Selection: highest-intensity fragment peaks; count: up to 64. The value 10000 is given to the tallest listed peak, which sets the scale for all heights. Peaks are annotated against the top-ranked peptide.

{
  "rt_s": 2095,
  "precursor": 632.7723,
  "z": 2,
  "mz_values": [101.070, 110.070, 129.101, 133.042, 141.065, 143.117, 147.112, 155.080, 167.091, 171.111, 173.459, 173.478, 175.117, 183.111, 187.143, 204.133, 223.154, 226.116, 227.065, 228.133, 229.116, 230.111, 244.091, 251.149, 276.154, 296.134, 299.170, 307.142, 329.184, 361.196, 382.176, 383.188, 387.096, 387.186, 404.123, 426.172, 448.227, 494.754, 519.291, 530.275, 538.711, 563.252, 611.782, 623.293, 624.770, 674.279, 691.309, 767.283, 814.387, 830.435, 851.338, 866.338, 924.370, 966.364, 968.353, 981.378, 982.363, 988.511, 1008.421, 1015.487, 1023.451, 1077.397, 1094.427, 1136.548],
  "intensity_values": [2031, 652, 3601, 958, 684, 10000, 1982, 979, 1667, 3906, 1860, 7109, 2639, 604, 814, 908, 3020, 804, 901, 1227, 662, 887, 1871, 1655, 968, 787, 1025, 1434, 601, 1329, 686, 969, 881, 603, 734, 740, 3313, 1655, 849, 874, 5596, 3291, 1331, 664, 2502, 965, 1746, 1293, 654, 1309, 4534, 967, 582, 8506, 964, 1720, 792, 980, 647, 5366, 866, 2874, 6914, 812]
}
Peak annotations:
143.117 a2
966.364 y7
1094.427 y8
538.711 y8-H2O(2+)
851.338 y6
171.111 b2
448.227 y3
563.252 y4
1077.397 y8-NH3
175.117 y1
101.070 immonium Q
244.091 internal QD
691.309 y5
361.196 y2
228.133 internal VQ
299.170 b3
674.279 y5-NH3
133.042 immonium C(cam)
426.172 y6(2+)
404.123 internal QDC[+57.0215]
Proposed peptide: AVQDC[+57.0215]QDSWR (99%)
Mods: carbamidomethylation on C5
Elemental formula: C51H77N17O19S
Matched intensity: 51%
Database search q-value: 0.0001
Taxon: Labeo rohita

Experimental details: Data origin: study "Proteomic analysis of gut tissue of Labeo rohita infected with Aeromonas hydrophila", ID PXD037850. The material is from Labeo rohita. SDS lysis, FASP trypsin digestion, C18 tip cleanup; 1 ug peptides on Easy-nLC 1200 with Orbitrap Fusion, 120 min gradient, DDA, label-free quantification. Conditions of this sample: material: intestine tissue; treatment: vehicle (PBS injection); time: 48 hours post infection. Proteins were digested with trypsin. Instrument: Orbitrap Fusion; fragmentation: HCD.